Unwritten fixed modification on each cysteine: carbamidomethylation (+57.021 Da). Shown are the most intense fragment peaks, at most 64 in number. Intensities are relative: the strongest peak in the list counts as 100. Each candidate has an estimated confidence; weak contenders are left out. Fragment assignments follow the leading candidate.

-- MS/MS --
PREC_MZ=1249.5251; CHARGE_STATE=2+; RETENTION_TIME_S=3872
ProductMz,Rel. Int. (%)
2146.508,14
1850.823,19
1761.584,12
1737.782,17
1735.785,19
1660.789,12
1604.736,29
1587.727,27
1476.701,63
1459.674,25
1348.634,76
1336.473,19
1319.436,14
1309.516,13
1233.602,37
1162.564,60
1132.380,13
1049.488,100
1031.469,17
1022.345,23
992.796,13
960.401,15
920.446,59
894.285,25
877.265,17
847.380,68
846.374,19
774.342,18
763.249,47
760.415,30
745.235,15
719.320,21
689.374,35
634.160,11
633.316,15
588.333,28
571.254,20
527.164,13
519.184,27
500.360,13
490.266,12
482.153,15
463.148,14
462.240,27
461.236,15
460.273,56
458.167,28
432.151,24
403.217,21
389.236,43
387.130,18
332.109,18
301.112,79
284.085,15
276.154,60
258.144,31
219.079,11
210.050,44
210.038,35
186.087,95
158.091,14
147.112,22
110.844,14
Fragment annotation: y1 147.11 | y2 276.15 | y3 389.24 | y4 460.27 | y5 588.33 | y6 689.37 | y7 760.42 | y8 920.45 | y9 1049.49 | y10 1162.56 | y11 1233.60 | y12 1348.63 | y13 1476.70 | y14 1604.74 | y15 1735.79 | y16 1850.82 | b2 186.09 | b3 301.11 | b4 432.15 | b5 519.18 | b7 763.25 | b8 894.29 | b9 1022.35 | b12 1336.47 | y2-H2O 258.14 | y9-H2O 1031.47 | y13-NH3 1459.67 | y14-NH3 1587.73 | b3-NH3 284.09 | b7-H2O 745.24 | b8-NH3 877.27 | b10-H2O 1132.38 | b12-NH3 1319.44 | a2 158.09 | int. MS 219.08 | int. SED 332.11 | int. DMSE 463.15
Best candidate: NADMSEDMQQDAIECATQAIEK (very high, 99%)
Molecular formula: C98H160N28O42S3
Monoisotopic mass: 2497.0407 Da
Precursor mass error: -2.0 ppm
Matched intensity: 71%
Backbone bonds with an ion: 20 of 21
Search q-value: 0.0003
From protein: Dynein light chain (LOC116287878, A0A6P8H226)
Protein positions: 76-97
Precursor neutral mass: 2497.036 Da
Order taken from the database: N1-A2

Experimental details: The sample originates from Actinia fragacea. The sample: extract: SDT buffer protein extract, trypsin digest. Protease: trypsin. The instrument was Q Exactive HF.